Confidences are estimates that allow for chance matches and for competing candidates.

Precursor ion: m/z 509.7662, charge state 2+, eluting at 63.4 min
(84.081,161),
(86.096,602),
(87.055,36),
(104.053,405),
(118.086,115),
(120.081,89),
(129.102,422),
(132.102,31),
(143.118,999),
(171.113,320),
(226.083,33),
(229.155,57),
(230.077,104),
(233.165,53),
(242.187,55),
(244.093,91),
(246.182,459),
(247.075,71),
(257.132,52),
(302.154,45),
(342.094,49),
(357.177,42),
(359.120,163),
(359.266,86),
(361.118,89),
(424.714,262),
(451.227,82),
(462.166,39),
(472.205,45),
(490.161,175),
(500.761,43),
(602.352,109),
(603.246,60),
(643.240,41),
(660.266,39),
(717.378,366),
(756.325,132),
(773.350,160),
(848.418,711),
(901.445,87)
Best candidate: GLMDNEIKV, 99%
Chemical formula: C43H75N11O15S; Monoisotopic mass: 1017.5165 Da; Error: +1.3 ppm; Matched intensity: 89%; Bonds covered: 6 of 8; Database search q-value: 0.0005; From protein: Tumor necrosis factor receptor superfamily member 10B (TNFRSF10B, O14763); Residues: 362-370; Taxon: Homo sapiens
Identified fragments:
- a2, 143.118
- y7, 848.418
- L/I immonium, 86.096
- y2, 246.182
- M immonium, 104.053
- y6, 717.378
- b2, 171.113
- y7++, 424.714
- internal MDNE, 490.161
- internal DNE, 359.120
- K-NH3 immonium, 84.081
- b7, 773.350
- b7-NH3, 756.325
- y1, 118.086
- y5, 602.352
- internal DN, 230.077
- internal NE, 244.093
- internal MDN, 361.118
- b8, 901.445
- y3, 359.266
- b8++, 451.227
- internal MD, 247.075
- y2-NH3, 229.155
- internal IK, 242.187
- internal DNEI, 472.205
- b3, 302.154
- p-H2O++, 500.761
- internal NEI, 357.177
- b6-NH3, 643.240
- b6, 660.266
- N immonium, 87.055
- internal NE-H2O, 226.083

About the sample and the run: Origin (species): Homo sapiens. Sample conditions: run type: fraction series; strain: SK-N-MC expressing HLA-A*02:01; material: cells; health: Ewing sarcoma; treatment: interferon gamma; dose: 100 IU/mL; time: 24 h; extract: HLA class I peptides (bb7.2 immunoprecipitation); fraction: 10. Protease: none. MS instrument: Orbitrap Fusion | fragmentation: HCD.